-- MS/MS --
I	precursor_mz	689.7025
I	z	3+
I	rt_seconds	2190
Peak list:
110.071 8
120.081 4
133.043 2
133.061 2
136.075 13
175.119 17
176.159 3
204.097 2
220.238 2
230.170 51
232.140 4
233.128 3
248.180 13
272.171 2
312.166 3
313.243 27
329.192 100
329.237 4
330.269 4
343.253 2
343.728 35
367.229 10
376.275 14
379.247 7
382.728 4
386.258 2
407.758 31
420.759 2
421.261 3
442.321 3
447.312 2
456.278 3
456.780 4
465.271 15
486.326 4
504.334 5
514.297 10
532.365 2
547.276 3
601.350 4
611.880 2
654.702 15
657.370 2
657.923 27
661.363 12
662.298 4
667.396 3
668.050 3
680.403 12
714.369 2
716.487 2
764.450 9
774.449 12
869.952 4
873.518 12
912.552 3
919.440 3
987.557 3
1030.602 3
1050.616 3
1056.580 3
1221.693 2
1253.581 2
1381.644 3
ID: [TMT6plex]-HFFLVGGC[Trioxidation]DGAK[TMT6plex]PGR (prob. 90%)
Chemical formula: C86[13C]8H145N23[15N]2O25S
Error: +4.0 ppm
Bonds covered: 13 of 14
Interpreted peaks: {"y(3)": 329.192, "whole tag": 230.170, "y(4)(2+)": 343.728, "y(6)(2+)": 407.758, "y(1)": 175.119, "y(7)(2+)": 465.271, "b(5)": 873.518, "b(4)": 774.449, "b(3)": 661.363, "b(2)": 514.297, "b(1)": 367.229, "imm. H": 110.071, "y(5)(2+)": 379.247, "imm. F": 120.081, "int GAK[TMT6plex]": 486.326, "int DGAK[TMT6plex]": 601.350, "y(2)": 232.140, "b(12)(2+)": 869.952, "b(7)": 987.557, "y(3)-NH3": 312.166, "b(11)": 1381.644, "b(9)": 1253.581}

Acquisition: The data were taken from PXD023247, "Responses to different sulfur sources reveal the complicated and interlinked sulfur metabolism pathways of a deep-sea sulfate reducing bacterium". The sample is from Oceanidesulfovibrio marinus. Protease used: trypsin. These are HCD spectra acquired on Q Exactive Plus.